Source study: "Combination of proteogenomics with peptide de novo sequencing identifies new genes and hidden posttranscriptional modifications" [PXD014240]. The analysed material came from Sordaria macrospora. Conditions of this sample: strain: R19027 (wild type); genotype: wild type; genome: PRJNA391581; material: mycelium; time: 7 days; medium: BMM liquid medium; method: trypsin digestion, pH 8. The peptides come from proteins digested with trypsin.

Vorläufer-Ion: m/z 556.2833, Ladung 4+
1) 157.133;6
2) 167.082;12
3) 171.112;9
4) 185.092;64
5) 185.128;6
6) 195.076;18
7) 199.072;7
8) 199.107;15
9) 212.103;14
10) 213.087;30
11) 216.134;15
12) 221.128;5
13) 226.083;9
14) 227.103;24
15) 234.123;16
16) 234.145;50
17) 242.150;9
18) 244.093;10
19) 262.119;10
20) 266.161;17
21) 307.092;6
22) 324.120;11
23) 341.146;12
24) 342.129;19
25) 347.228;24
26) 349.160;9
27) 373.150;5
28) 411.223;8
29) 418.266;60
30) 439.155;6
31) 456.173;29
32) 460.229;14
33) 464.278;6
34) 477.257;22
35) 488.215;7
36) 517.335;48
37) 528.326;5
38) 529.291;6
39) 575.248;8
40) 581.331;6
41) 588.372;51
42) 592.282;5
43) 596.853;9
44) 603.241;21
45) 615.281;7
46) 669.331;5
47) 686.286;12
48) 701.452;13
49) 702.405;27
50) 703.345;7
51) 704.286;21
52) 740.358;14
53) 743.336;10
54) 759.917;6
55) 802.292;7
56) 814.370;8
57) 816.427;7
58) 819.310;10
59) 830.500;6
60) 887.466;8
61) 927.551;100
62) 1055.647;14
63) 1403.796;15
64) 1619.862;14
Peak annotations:
- y2 +SK, 234.145
- y3 +L, 347.228
- y4 +A, 418.266
- y5 +V, 517.335
- y6 +A, 588.372
- y7 +I, 701.452
- y8 +E, 830.500
- y9 +P, 927.551
- y9 2+, 464.278
- y10 +K, 1055.647
- y10 2+, 528.326
- y11 2+ +H, 596.853
- y13 +PN, 1403.796
- y13 2+, 702.405
- y14 2+ +D, 759.917
- y15 +T, 1619.862
- b2 +DP, 213.087
- b3 +E, 342.129
- b4 +N, 456.173
- b5 +F, 603.241
- b6 +T, 704.286
- b7 +D, 819.310
- y2-H2O, 216.134
- b2-H2O, 195.076
- b3-H2O, 324.120
- b7-NH3, 802.292
- a2, 185.092
- a5, 575.248
- int(IA-CO), 157.133
- int(AV), 171.112
- int(IA), 185.128
- int(PE-CO), 199.107
- int(PN), 212.103
- int(EN-H2O), 226.083
- int(PE), 227.103
- int(NF-CO), 234.123
- int(AVA), 242.150
- int(EN), 244.093
- int(NF), 262.119
- int(HK), 266.161
- int(PEN), 341.146
- int(PNH), 349.160
- int(PEIA), 411.223
- int(PNHK), 477.257
- int(PENF), 488.215
- int(PEIAVA), 581.331
Assignment: DPENFTDPNHKPEIAVALSK (confidence 0.99)
Calculated mass: 2221.1015 Da
Precursor error: +1.2 ppm
Bonds covered: 16 of 19
Protein: Mannose-6-phosphate isomerase (SMACR_09165, A0A8S8ZWY9)
Organism: Sordaria macrospora
Measured neutral mass: 2221.104 Da
Residues the ladder does not order: D1-P2, P8-N9, S19-K20